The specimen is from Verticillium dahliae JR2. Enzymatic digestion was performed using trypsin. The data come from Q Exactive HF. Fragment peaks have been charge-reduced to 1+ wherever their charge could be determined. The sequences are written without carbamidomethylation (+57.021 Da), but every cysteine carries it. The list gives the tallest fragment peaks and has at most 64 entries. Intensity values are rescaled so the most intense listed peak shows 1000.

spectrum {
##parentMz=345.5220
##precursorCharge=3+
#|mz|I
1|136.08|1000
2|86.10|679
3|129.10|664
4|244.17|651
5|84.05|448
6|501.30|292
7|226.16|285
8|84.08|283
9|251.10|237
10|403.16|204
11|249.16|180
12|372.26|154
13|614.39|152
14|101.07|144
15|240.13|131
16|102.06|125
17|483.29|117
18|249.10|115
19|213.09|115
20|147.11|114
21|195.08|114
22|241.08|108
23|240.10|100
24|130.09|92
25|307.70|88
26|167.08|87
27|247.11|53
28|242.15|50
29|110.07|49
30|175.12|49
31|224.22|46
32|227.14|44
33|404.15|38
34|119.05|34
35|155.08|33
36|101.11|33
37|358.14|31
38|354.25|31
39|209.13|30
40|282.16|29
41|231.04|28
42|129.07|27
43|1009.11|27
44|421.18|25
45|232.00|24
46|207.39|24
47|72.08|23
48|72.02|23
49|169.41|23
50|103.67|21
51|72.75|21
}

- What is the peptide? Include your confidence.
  {"QEYLEKPK": "99%"}

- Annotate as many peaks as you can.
  84.05 (imm. E-H2O), 84.08 (imm. K-NH3), 86.10 (imm. L/I), 101.07 (a1), 101.11 (imm. K), 102.06 (imm. E), 129.10 (y1-H2O), 130.09 (y1-NH3), 136.08 (imm. Y), 147.11 (y1), 226.16 (y2-H2O), 227.14 (y2-NH3), 240.10 (b2-H2O), 241.08 (b2-NH3), 242.15 (y4-H2O²⁺), 244.17 (y2), 307.70 (y5²⁺), 354.25 (y3-H2O), 372.26 (y3), 403.16 (b3-H2O), 404.15 (b3-NH3), 421.18 (b3), 483.29 (y4-H2O), 501.30 (y4), 614.39 (y5)

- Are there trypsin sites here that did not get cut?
  Zero.

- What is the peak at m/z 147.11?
  That's y1 at m/z 147.11, in other words the last residue (K), charge 1+.

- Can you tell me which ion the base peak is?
  At m/z 136.08: imm. Y, corresponding to the immonium ion of tyrosine.